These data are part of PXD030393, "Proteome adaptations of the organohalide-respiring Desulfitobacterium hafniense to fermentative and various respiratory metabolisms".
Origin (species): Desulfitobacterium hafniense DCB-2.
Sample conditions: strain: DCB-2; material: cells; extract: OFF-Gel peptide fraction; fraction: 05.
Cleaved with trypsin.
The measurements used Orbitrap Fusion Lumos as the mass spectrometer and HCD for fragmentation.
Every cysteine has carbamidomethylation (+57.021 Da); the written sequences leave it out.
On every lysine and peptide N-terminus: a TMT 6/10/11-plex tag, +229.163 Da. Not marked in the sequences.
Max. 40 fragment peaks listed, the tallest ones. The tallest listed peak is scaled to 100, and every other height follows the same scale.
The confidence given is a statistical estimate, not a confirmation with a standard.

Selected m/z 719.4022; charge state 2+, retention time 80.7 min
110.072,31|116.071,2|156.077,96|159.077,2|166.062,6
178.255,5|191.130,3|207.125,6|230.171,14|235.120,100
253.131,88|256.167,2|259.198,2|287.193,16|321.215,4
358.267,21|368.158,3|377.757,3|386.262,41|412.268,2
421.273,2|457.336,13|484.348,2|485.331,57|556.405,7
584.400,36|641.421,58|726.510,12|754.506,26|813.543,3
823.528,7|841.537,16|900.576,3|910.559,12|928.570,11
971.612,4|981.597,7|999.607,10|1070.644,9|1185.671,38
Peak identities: 156.077 [y1] | 253.131 [y2] | 368.158 [y3] | 287.193 [b1] | 386.262 [b2] | 485.331 [b3] | 584.400 [b4] | 641.421 [b5] | 754.506 [b6] | 841.537 [b7] | 928.570 [b8] | 999.607 [b9] | 1070.644 [b10] | 1185.671 [b11] | 235.120 [y2-H2O] | 823.528 [b7-H2O] | 910.559 [b8-H2O] | 981.597 [b9-H2O] | 259.198 [a1] | 358.267 [a2] | 457.336 [a3] | 556.405 [a4] | 726.510 [a6] | 813.543 [a7] | 900.576 [a8] | 971.612 [a9] | 159.077 [internal SA] | 256.167 [internal VVG] | 110.072 [immonium H] | 230.171 [intact tag]
Best candidate: GVVVGLSSAADPH
Confidence: high, 99%
Theoretical neutral mass: 1436.7826 Da
Precursor error: +5.0 ppm
Explained intensity: 95%
Bonds covered: 12 of 12
From protein: Uncharacterized protein (Dhaf_4042, B8FT36)
Protein's organism: Desulfitobacterium hafniense
Neutral mass: 1436.790 Da
Order taken from the database: none